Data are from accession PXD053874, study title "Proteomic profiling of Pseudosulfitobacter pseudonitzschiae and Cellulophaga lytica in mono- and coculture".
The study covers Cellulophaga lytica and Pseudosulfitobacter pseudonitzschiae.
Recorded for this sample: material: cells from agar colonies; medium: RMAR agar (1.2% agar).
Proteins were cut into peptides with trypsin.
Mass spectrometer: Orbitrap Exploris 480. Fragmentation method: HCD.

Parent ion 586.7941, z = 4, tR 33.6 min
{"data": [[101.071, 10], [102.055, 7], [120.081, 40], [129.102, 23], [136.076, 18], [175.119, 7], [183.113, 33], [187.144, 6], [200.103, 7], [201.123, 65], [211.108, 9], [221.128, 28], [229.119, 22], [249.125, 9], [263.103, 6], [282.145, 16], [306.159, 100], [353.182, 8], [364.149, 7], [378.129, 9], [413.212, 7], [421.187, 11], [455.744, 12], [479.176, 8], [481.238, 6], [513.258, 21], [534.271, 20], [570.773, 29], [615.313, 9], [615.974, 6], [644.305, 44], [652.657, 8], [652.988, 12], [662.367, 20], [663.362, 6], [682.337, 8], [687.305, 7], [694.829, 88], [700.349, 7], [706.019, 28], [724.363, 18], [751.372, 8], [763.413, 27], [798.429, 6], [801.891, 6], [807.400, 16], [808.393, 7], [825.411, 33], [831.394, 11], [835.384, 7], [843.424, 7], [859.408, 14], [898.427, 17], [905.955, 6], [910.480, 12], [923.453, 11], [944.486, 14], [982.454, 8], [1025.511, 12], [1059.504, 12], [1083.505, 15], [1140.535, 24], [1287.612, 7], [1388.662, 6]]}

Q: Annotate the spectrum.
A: 101.071 imm Q, 102.055 a1, 120.081 imm F, 175.119 y1, 200.103 int. AQ, 201.123 a2, 211.108 b2-H2O, 221.128 int. TF-CO, 229.119 b2, 249.125 int. TF, 263.103 int. FD, 282.145 b3-H2O, 306.159 y2, 353.182 b4-H2O, 364.149 int. TFD, 378.129 int. FDD, 413.212 b8-H2O++, 421.187 y3, 455.744 y7++, 479.176 int. TFDD, 481.238 b5-H2O, 513.258 y8++, 534.271 y4, 570.773 y9++, 615.974 y15+++, 644.305 y10++, 662.367 y5, 682.337 y17+++, 694.829 y11++, 706.019 y18+++, 724.363 b7-H2O, 751.372 y12++, 763.413 y6, 801.891 y13++, 825.411 b8-H2O, 843.424 b8, 859.408 y14++, 905.955 b16++, 910.480 y7, 923.453 y15++, 1025.511 y8, 1140.535 y9, 1287.612 y10, 1388.662 y11

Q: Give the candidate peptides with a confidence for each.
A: EVAAQKDTITFDDFTKLDMR - very strong

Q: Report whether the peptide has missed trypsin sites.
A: 2 (after K6 and K16).